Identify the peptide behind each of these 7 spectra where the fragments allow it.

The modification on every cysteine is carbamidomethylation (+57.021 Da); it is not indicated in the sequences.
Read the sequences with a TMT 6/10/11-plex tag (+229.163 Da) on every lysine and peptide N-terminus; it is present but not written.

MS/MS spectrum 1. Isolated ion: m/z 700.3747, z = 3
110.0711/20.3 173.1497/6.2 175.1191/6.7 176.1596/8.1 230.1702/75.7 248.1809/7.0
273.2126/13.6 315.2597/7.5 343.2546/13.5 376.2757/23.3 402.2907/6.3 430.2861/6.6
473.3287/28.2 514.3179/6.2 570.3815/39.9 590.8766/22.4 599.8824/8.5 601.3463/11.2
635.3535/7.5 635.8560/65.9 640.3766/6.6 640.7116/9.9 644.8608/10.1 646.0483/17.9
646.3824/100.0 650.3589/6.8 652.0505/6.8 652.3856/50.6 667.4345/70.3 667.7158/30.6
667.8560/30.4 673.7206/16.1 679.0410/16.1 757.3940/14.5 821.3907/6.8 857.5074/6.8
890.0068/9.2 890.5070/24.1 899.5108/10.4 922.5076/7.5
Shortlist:
#1 LSM(+15.99)EDSKS(+79.97)PPPK, 80%
#2 LSM(+15.99)EDS(+79.97)KSPPPK, 15%
Measured neutral mass: 2098.102 Da
Identified fragments (best match): intact tag (230.1702), y_4 (667.4345), y_3 (570.3815), prec-H3PO4^3+ (667.7158), b_8-H3PO4^2+ (667.8560), y_2 (473.3287), y_1 (376.2757), y_7-H3PO4^2+ (590.8766), prec-CH4SO^3+ (679.0410), b_5-CH4SO (757.3940), b_1 (343.2546), a_1 (315.2597), b_5 (821.3907), b_2 (430.2861), a_2 (402.2907)

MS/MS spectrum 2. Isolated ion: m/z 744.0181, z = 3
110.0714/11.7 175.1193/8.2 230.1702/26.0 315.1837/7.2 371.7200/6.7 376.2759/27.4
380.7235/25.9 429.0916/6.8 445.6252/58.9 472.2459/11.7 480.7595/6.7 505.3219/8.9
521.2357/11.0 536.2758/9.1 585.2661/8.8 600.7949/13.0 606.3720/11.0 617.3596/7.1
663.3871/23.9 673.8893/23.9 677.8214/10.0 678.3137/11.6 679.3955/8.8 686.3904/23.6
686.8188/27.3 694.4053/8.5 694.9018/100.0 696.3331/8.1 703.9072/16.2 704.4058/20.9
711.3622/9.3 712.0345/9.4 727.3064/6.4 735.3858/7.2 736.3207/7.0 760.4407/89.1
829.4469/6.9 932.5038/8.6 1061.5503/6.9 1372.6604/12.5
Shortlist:
#1 RSSS(+79.97)AENQEGDPGTEK, 50%
#2 RSS(+79.97)SAENQEGDPGTEK, 30%
#3 RS(+79.97)SSAENQEGDPGTEK, 20%
Measured neutral mass: 2229.032 Da
Identified fragments (best match): y_5 (760.4407), y_1 (376.2759), b_11-H3PO4^2+ (686.8188), intact tag (230.1702), y_5^2+ (380.7235), y_4 (663.3871), b_9-H3PO4^2+ (600.7949), b_11-H3PO4 (1372.6604), b_7-H3PO4^2+ (472.2459), b_7^2+ (521.2357), y_3 (606.3720), prec-H3PO4^3+ (711.3622), b_8-H3PO4^2+ (536.2758), y_2 (505.3219), b_8^2+ (585.2661), y_7 (932.5038), b_4-H3PO4^2+ (315.1837), b_6-H3PO4 (829.4469), y_8 (1061.5503), y_5-H2O^2+ (371.7200), b_11-NH3^2+ (727.3064)

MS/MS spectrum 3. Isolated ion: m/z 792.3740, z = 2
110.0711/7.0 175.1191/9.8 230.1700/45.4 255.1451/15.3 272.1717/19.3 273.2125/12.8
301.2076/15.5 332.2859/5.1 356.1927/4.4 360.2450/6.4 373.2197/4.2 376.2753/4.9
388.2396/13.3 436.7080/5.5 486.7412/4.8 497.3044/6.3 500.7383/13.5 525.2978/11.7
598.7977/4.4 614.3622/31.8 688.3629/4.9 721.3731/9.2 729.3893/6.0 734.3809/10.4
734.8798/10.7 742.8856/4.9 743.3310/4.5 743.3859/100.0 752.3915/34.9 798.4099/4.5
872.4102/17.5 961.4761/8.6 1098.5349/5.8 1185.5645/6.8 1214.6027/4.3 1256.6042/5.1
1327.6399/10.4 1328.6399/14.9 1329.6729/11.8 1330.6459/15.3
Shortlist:
#1 ASHYS(+79.97)DQLTPR, 99%
Precursor mass error: -0.6 ppm
Intensity explained: 72%
Measured neutral mass: 1582.733 Da
Order not shown by the fragments: Q7-L8
Identified fragments: prec-H3PO4^2+ (743.3859), intact tag (230.1700), y_5 (614.3622), y_2 (272.1717), b_6-H3PO4 (872.4102), b_1 (301.2076), y_2-NH3 (255.1451), b_7-H3PO4^2+ (500.7383), b_2 (388.2396), a_1 (273.2125), b_3 (525.2978), y_1 (175.1191), y_8-H3PO4 (961.4761), immonium H (110.0711), y_10-H3PO4 (1185.5645), a_2 (360.2450), a_3 (497.3044), y_6 (729.3893), y_9-H3PO4 (1098.5349), b_6-H3PO4^2+ (436.7080), b_4 (688.3629), y_7-H3PO4 (798.4099), y_3-NH3 (356.1927), b_9-H3PO4 (1214.6027), y_3 (373.2197)

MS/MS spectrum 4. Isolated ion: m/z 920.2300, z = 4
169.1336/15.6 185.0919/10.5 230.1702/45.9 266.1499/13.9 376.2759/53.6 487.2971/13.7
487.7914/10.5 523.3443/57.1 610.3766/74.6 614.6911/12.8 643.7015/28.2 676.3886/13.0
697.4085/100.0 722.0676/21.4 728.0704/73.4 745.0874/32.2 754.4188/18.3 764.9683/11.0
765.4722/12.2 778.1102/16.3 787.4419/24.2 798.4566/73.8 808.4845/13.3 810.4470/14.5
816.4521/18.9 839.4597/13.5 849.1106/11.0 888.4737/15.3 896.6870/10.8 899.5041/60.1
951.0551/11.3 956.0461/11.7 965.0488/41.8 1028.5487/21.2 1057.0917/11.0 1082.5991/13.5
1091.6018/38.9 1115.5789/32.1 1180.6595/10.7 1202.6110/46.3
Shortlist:
#1 QEKEPTKSPESPSS(+79.97)PVSSETTSSFK, 80%
#2 QEKEPTKSPES(+79.97)PSSPVSSETTSSFK, 10%
#3 QEKEPTKSPESPS(+79.97)SPVSSETTSSFK, 5%
Measured neutral mass: 3676.891 Da
Identified fragments (best match): y_4 (697.4085), y_3 (610.3766), y_5 (798.4566), y_6 (899.5041), y_2 (523.3443), y_1 (376.2759), y_9 (1202.6110), intact tag (230.1702), b_11^2+ (965.0488), b_14-H3PO4^2+ (1091.6018), y_8 (1115.5789), b_11^3+ (643.7015), y_7 (1028.5487), b_8^2+ (808.4845), b_10^3+ (614.6911), b_7^2+ isotope (765.4722), b_11-H2O^2+ (956.0461), b_7^2+ (764.9683), b_13^2+ (1057.0917), int. SP (185.0919)

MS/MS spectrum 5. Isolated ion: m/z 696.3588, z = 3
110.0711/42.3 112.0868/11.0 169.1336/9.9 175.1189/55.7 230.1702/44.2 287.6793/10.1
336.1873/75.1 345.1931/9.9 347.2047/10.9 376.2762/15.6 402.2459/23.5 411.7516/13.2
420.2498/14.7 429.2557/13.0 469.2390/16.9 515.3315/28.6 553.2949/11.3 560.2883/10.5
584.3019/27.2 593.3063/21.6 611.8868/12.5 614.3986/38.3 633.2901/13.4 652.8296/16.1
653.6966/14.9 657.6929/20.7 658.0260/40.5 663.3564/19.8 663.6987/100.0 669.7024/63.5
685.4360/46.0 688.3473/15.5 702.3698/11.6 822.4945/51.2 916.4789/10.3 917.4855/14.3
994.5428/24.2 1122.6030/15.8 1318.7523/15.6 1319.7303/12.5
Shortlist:
#1 ERSS(+79.97)PVQGDHAVLGAVR, 75%
#2 ERS(+79.97)SPVQGDHAVLGAVR, 20%
Measured neutral mass: 2086.055 Da
Identified fragments (best match): prec-H3PO4^3+ (663.6987), b_4-H3PO4^2+ (336.1873), y_1 (175.1189), y_8 (822.4945), y_7 (685.4360), intact tag (230.1702), immonium H (110.0711), y_6 (614.3986), y_5 (515.3315), b_9-H3PO4^2+ (584.3019), y_10 (994.5428), y_4 (402.2459), b_10-H3PO4^2+ (652.8296), y_11 (1122.6030), b_11-H3PO4^2+ (688.3473), b_9^2+ (633.2901), y_8^2+ (411.7516), y_11-NH3^2+ (553.2949), immonium R-NH3 (112.0868)

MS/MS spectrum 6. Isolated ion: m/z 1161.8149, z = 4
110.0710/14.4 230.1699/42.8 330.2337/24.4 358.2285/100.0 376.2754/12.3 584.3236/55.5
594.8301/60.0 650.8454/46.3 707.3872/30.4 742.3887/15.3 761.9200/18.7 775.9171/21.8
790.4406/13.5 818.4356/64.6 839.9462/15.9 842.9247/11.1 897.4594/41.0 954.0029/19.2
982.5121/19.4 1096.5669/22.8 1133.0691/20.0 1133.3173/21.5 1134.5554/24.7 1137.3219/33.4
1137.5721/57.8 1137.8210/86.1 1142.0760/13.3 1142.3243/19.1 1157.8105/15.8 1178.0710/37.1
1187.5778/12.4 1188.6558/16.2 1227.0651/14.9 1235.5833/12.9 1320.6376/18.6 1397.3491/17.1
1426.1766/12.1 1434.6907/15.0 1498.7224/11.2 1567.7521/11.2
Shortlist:
#1 QPEPHPGSLQLHQDLGLDSPAGQTESNPES(+79.97)PQREQSSK, 85%
Precursor mass error: +0.2 ppm
Intensity explained: 87%
Measured neutral mass: 4643.230 Da
Order not shown by the fragments: P2-E3, P4-H5, P6-Q10, L17-D18, S19-S30, P31-S37
Identified fragments: b_1 (358.2285), prec-H3PO4^4+ 2nd isotope (1137.8210), b_5 (818.4356), y_8^2+ (594.8301), prec-H3PO4^4+ isotope (1137.5721), b_3 (584.3236), b_10^2+ (650.8454), intact tag (230.1699), b_14^2+ (897.4594), y_20-H3PO4^2+ (1178.0710), prec-H3PO4^4+ (1137.3219), b_11^2+ (707.3872), y_19-H3PO4^2+ (1134.5554), a_1 (330.2337), b_18^2+ (1096.5669), b_12^2+ (775.9171), b_16^2+ (982.5121), b_15^2+ (954.0029), y_23-H3PO4^2+ (1320.6376), y_8 (1188.6558), b_13^2+ (839.9462), y_11-H3PO4^2+ (742.3887), y_25-H3PO4^2+ (1434.6907), y_20^2+ (1227.0651), immonium H (110.0710), a_5 (790.4406), y_21-H3PO4^2+ (1235.5833), y_1 (376.2754), y_24^2+ (1426.1766), y_26-H3PO4^2+ (1498.7224), y_13-H3PO4^2+ (842.9247)

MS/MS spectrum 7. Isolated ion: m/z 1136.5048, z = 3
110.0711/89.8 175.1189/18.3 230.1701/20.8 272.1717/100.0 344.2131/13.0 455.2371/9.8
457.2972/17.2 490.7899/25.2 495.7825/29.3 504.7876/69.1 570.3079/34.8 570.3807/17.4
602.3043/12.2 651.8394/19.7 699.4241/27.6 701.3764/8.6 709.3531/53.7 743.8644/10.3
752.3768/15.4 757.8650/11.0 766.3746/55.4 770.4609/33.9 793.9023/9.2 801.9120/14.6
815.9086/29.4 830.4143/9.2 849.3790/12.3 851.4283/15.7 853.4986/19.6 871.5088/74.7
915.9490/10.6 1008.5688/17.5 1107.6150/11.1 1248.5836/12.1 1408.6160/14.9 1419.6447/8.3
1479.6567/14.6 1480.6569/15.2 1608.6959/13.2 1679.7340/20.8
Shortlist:
#1 NIIEATHMYDNVAEACSTTEEVFNS(+79.97)PR, 99%
Precursor mass error: -3.6 ppm
Intensity explained: 90%
Measured neutral mass: 3406.493 Da
Order not shown by the fragments: A15-S25
Identified fragments: y_2 (272.1717), immonium H (110.0711), b_6 (871.5088), b_7^2+ (504.7876), b_11^2+ (766.3746), b_10^2+ (709.3531), b_8^2+ (570.3079), b_5 (770.4609), b_12^2+ (815.9086), b_7-H2O^2+ (495.7825), b_4 (699.4241), intact tag (230.1701), y_15-H3PO4 (1679.7340), b_9^2+ (651.8394), b_6-H2O (853.4986), y_1 (175.1189), b_7 (1008.5688), b_3 (570.3807), b_2 (457.2972), b_13^2+ (851.4283), y_13-H3PO4 isotope (1480.6569), y_12-H3PO4 (1408.6160), y_13-H3PO4 (1479.6567), y_14-H3PO4 (1608.6959), b_1 (344.2131), y_5-H3PO4 (602.3043), y_11-H3PO4 (1248.5836), b_11-NH3^2+ (757.8650), b_14^2+ (915.9490), y_4-H3PO4 (455.2371), y_7-H3PO4 (830.4143), y_6-H3PO4 (701.3764), b_23-NH3^2+ (1419.6447)

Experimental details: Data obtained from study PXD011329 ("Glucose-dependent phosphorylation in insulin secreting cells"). Source species: Rattus norvegicus. The study asks how glucose stimulation changes protein phosphorylation and kinase activity over time in insulin-secreting rat beta-cells. INS-1E cells were exposed to high glucose (16.7 mM) or kept at low glucose (2.5 mM) for 5, 30 and 60 min. Samples were TMT10plex-multiplexed, so each run holds several conditions, and both phospho-enriched and non-enriched fractions were analysed. The peptides result from digestion with trypsin. Instrument | LTQ Orbitrap Elite.